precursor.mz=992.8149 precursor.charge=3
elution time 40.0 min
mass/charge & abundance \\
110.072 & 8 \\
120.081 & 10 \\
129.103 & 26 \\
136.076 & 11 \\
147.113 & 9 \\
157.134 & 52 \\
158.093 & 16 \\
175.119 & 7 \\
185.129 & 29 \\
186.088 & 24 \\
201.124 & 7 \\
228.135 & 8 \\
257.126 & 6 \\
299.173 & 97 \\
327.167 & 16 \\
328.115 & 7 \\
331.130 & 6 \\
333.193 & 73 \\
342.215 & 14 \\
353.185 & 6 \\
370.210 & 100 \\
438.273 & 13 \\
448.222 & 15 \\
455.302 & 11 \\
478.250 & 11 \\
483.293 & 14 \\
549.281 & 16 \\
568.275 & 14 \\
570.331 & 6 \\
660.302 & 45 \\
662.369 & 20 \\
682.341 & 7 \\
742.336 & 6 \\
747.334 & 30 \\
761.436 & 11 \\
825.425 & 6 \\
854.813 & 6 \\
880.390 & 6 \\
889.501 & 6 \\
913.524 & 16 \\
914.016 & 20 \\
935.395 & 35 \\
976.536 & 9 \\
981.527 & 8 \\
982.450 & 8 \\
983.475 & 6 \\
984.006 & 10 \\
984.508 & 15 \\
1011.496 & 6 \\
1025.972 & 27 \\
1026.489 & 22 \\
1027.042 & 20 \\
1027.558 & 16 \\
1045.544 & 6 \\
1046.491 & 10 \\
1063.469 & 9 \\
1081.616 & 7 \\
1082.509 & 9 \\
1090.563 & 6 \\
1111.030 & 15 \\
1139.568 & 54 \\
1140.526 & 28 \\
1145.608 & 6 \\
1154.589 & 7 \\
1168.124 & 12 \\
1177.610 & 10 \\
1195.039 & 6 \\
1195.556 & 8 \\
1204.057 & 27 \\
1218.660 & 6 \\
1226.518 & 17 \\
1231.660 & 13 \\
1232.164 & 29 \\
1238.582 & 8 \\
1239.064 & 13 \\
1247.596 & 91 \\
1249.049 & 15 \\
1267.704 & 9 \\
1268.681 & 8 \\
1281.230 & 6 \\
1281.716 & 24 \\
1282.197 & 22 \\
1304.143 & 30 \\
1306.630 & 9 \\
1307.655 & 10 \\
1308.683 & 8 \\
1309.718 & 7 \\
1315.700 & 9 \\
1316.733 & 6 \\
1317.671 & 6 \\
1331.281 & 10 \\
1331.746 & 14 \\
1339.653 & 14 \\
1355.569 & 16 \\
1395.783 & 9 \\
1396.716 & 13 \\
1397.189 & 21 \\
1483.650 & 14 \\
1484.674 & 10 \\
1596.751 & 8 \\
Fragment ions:
m/z 147.113: y1+
m/z 333.193: y2+
m/z 448.222: y3+
m/z 660.302: y5+
m/z 747.334: y6+
m/z 935.395: y8+
m/z 1063.469: y9+
m/z 1226.518: y10+
m/z 1355.569: y11+
m/z 1483.650: y12+
m/z 742.336: y12++
m/z 1596.751: y13+
m/z 982.450: y16++
m/z 1025.972: y17++
m/z 1082.509: y18++
m/z 1111.030: y19++
m/z 1204.057: y21++
m/z 185.129: b2+
m/z 299.173: b3+
m/z 370.210: b4+
m/z 483.293: b5+
m/z 570.331: b6+
m/z 129.103: y1-H2O+
m/z 1195.039: y21-H2O++
m/z 1195.556: y21-NH3++
m/z 1238.582: y22-H2O++
m/z 1239.064: y22-NH3++
m/z 353.185: b4-NH3+
m/z 682.341: b7-NH3+
m/z 157.134: a2+
m/z 342.215: a4+
m/z 455.302: a5+
m/z 158.093: int NA-CO
m/z 186.088: int NA
m/z 201.124: int LS
m/z 228.135: int IN
m/z 328.115: int PDD
m/z 120.081: immonium F
m/z 136.076: immonium Y
Candidate: AINALSEGGISGFYLKEYQGMSPDDWK, 0.99
Mods: none
Error: +7.3 ppm
Explained intensity: 50%
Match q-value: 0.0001
Neutral mass: 2975.423 Da
Order not fixed by the main ion series: A1-I2, E7-G8, G12-Y14, G20-M21, P23-D24
Likely co-fragmented peptide: VRIIPTGDEVLDFTLRPEPGAGQVVESNSQVLATMAR (4+), giving y1+ 175.119, y4+ 478.250, y5+ 549.281, y6+ 662.369, y7+ 761.436, y8+ 889.501, y9+ 976.536, y11+ 1177.610

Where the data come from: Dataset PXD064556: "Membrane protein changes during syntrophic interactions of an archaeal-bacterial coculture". Organisms in this study: Nitratidesulfovibrio vulgaris str. Hildenborough and Methanococcus maripaludis S2. Conditions of this sample: material: whole cells; medium: CCMA medium, anaerobic, 37 °C; time: stationary phase. The proteins had been digested by trypsin. Mass spectrometer: Orbitrap Exploris 480. Fragmentation method: HCD.